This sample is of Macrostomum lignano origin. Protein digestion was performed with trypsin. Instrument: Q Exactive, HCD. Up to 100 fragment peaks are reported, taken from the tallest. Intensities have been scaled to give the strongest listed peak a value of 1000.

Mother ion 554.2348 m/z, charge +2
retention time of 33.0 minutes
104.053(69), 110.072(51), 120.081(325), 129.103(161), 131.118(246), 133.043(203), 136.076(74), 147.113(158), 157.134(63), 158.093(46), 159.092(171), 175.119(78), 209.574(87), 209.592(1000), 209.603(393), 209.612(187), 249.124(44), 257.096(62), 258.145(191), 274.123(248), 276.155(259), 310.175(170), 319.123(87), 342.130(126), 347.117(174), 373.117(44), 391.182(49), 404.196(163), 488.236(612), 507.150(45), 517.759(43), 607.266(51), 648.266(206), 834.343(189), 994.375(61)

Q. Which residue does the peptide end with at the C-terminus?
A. Residue: lysine (K).

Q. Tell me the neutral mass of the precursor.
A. 1106.455 Da [(m/z − 1.00728) × 2].

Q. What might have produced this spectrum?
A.
1) IC[Carbamidomethyl]WC[Carbamidomethyl]PDEK (prob. 99%)

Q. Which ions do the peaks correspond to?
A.
y1-H2O: 129.103
Imm-C(cam): 133.043
y1: 147.113
Imm-W: 159.092
y2-H2O: 258.145
b2: 274.123
y2: 276.155
internal PDE: 342.130
internal C[Carbamidomethyl]PD: 373.117
y3: 391.182
y4: 488.236
internal C[Carbamidomethyl]WC[Carbamidomethyl]: 507.150
y5: 648.266
y6: 834.343
y7: 994.375

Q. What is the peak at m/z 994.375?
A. The peak at m/z 994.375 is assigned to y7, which represents the last 7 residues (CWCPDEK), charge 1+.

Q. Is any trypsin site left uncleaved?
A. Missed cleavages: none.

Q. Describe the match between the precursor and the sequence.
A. Calculated m/z 554.2335 implies an error of +2.3 ppm.

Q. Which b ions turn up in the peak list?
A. b2.